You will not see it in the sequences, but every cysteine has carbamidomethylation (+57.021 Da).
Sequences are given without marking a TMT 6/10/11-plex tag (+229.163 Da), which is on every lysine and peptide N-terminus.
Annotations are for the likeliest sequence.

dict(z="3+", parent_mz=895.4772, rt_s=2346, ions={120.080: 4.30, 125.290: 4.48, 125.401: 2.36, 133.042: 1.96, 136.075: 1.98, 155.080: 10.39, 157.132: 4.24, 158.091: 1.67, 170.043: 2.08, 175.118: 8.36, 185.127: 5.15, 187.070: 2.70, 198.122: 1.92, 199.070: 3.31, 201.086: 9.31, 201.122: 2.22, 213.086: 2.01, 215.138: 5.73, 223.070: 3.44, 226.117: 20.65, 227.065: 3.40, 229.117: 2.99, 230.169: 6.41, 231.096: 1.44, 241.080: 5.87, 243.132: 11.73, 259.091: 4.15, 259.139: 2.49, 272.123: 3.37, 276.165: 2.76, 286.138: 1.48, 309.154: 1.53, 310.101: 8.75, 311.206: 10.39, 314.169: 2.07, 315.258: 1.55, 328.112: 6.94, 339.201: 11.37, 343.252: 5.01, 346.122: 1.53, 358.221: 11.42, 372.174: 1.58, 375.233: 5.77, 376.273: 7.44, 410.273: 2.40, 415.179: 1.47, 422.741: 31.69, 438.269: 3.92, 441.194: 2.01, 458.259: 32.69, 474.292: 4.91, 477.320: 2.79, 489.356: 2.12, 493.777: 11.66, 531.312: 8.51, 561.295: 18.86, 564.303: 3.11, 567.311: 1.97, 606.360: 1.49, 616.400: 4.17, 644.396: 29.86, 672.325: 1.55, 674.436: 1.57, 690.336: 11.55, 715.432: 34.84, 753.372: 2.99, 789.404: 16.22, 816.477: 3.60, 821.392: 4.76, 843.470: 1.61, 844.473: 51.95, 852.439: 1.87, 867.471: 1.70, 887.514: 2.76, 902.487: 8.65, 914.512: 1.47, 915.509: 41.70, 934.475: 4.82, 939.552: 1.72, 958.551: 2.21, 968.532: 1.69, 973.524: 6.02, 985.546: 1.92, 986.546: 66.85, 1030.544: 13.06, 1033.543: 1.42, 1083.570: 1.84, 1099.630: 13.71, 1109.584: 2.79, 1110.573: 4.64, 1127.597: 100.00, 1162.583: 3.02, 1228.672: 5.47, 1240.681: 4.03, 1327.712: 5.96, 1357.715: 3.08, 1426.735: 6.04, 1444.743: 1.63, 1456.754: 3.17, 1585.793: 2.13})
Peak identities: 175.118 y(1); 276.165 y(2); 375.233 y(3); 561.295 y(5); 690.336 y(6); 789.404 y(7); 902.487 y(8); 973.524 y(9); 1030.544 y(10); 1127.597 y(11); 564.303 y(11)++; 1240.681 y(12); 1327.712 y(13); 1456.754 y(14); 1585.793 y(15); 343.252 b(1); 474.292 b(2); 531.312 b(3); 644.396 b(4); 715.432 b(5); 844.473 b(6); 915.509 b(7); 986.546 b(8); 1099.630 b(9); 1228.672 b(10); 1357.715 b(11); 1444.743 b(12); 158.091 y(1)-NH3; 259.139 y(2)-NH3; 672.325 y(6)-H2O; 1109.584 y(11)-H2O; 1110.573 y(11)-NH3; 1162.583 y(23)-H2O++; 968.532 b(8)-H2O; 1426.735 b(12)-H2O; 315.258 a(1); 616.400 a(4); 816.477 a(6); 887.514 a(7); 958.551 a(8); 155.080 int. PG; 157.132 int. LA-CO; 185.127 int. LA; 187.070 int. EG; 201.086 int. AE; 201.122 int. SL; 215.138 int. LE-CO; 226.117 int. PGA; 229.117 int. VE; 231.096 int. EE-CO; 241.080 int. EE-H2O; 243.132 int. LE; 259.091 int. EE; 272.123 int. AEA; 286.138 int. VEG; 314.169 int. LAE; 328.112 int. EES-H2O; 339.201 int. LPGA; 346.122 int. EES; 372.174 int. LEE; 415.179 int. VEGE; 438.269 int. PGAIV; 567.311 int. PGAIVE; 230.169 tag ion
Match: LMGLAEAALEESLPGAIVEGEVTR
Confidence: confident
Not ruled out: none found
Mods: only the fixed ones
Precursor mass error: -7.7 ppm
Explained intensity: 78%
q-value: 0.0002
Neutral mass: 2683.410 Da
Order not fixed by the main ion series: G20-E21

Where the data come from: Digestion: trypsin. Fragmentation by HCD.